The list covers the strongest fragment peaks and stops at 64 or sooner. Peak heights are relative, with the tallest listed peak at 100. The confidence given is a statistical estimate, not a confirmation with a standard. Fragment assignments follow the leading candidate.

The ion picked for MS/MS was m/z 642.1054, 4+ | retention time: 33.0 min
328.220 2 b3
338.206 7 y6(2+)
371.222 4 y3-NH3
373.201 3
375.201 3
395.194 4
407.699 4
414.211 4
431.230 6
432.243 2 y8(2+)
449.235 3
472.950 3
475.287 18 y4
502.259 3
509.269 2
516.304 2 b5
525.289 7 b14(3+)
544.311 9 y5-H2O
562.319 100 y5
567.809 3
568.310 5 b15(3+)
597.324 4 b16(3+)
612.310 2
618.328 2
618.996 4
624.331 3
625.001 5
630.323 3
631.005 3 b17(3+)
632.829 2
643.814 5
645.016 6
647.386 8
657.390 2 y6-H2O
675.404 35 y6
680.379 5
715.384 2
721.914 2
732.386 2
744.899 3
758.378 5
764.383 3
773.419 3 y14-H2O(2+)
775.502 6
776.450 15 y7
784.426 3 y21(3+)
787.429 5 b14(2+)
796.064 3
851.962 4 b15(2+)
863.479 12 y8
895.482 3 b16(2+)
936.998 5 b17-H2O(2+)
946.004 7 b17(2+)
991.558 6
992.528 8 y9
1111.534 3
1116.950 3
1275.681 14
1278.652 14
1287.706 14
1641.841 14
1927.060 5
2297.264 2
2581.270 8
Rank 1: TIISTKKTEKSNIEESTISSQKI 90%
PTMs: none | Chemical formula: C109H193N29O41 | Monoisotopic mass: 2564.3909 Da | Mass error: +0.6 ppm | Matched intensity: 58% | Bonds covered: 9 of 22 | Source protein: Alpha-internexin (Cadr_000009493, A0A5N4DI42) | Taxon: Camelus dromedarius | Observed mass: 2564.392 Da

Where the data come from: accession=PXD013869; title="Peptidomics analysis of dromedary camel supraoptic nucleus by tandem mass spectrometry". The biological material was derived from Camelus dromedarius. Sample conditions: run type: fraction series; material: supraoptic nucleus; setting: winter; extract: aqueous 2,5-dihydroxybenzoic acid extract, C18 HPLC fraction. No protease digestion was performed before the peptides were measured. The spectra were recorded on impact HD.